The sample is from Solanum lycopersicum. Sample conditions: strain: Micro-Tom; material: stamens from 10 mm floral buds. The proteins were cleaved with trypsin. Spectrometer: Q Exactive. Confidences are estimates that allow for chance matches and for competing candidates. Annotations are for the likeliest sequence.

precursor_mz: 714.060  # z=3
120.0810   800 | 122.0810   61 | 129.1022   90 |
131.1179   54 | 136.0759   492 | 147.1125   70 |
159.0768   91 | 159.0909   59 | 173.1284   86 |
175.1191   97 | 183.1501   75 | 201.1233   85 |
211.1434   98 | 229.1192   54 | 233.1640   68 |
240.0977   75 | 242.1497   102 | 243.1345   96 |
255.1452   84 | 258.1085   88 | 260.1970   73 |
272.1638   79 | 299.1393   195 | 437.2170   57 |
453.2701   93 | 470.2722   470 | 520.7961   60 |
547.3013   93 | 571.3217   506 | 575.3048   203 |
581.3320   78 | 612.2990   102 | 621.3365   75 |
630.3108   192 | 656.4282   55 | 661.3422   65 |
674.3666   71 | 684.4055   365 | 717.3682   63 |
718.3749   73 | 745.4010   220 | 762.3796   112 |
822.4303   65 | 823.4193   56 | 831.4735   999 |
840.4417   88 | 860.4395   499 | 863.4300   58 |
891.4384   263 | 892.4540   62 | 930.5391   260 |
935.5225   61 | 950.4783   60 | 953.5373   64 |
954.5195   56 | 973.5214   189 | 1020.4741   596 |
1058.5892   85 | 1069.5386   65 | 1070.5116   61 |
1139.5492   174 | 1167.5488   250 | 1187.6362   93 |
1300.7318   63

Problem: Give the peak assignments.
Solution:
- 120.0810: imm F
- 159.0768: b2
- 175.1191: y1
- 183.1501: internal PI-CO
- 211.1434: internal PI
- 240.0977: internal EQ-H2O
- 242.1497: internal LQ
- 243.1345: internal IE
- 255.1452: y2-NH3
- 258.1085: internal EQ
- 272.1638: b3
- 453.2701: internal EPII
- 470.2722: y4
- 520.7961: y9-H2O 2+
- 571.3217: y5
- 581.3320: internal PIIEQ
- 612.2990: b6-H2O
- 630.3108: b6
- 684.4055: y6
- 822.4303: b8-H2O
- 823.4193: b8-NH3
- 831.4735: y7
- 840.4417: b8
- 930.5391: y8
- 935.5225: b9-H2O
- 953.5373: b9
- 1058.5892: y9
- 1187.6362: y10
- 1300.7318: y11

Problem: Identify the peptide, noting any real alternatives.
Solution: SALQTEPIIEQVFLTPTPR
Chance of being right: 99%

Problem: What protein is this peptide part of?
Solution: glutamate synthase (NADH) (LOC101254281, A0A3Q7FKX4), residues 237 to 255.

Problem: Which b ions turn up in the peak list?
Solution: b2, b3, b6, b8 and b9.

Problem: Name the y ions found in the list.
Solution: y1, y4, y5, y6, y7, y8, y9, y10 and y11.